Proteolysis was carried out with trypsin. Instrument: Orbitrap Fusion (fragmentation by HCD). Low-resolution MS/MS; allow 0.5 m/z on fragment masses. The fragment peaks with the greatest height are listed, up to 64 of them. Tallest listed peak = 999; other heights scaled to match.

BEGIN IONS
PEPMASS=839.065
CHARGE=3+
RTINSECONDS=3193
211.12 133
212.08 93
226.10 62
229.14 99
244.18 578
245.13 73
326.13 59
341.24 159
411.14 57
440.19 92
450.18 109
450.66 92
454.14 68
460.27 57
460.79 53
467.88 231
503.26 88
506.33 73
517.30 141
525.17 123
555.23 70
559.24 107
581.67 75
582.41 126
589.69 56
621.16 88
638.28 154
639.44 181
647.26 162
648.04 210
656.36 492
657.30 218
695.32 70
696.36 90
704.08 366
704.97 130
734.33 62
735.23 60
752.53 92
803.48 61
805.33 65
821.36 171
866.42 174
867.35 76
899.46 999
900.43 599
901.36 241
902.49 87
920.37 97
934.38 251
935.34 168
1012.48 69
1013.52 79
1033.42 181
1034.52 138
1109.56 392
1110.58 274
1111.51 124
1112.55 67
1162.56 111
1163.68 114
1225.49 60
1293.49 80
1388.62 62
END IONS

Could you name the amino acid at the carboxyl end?
Lysine (K).

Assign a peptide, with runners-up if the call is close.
{"LPGDVHDAEVEEDPLPNEVTDPK": "99%"}

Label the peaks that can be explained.
211.12 -> b_2, 226.10 -> y_2-H2O, 244.18 -> y_2, 341.24 -> y_3-H2O, 450.18 -> y_8++, 460.27 -> y_4, 467.88 -> b_9++, 517.30 -> b_10++, 555.23 -> y_10++, 559.24 -> y_5, 581.67 -> b_11++, 704.08 -> b_13++, 734.33 -> b_7, 752.53 -> b_14++, 805.33 -> b_8, 899.46 -> y_8, 900.43 -> y_8 13C, 934.38 -> b_9, 935.34 -> b_9 13C, 1012.48 -> y_9, 1033.42 -> b_10, 1034.52 -> b_10 13C, 1109.56 -> y_10, 1110.58 -> y_10 13C, 1162.56 -> b_11, 1388.62 -> b_13-H2O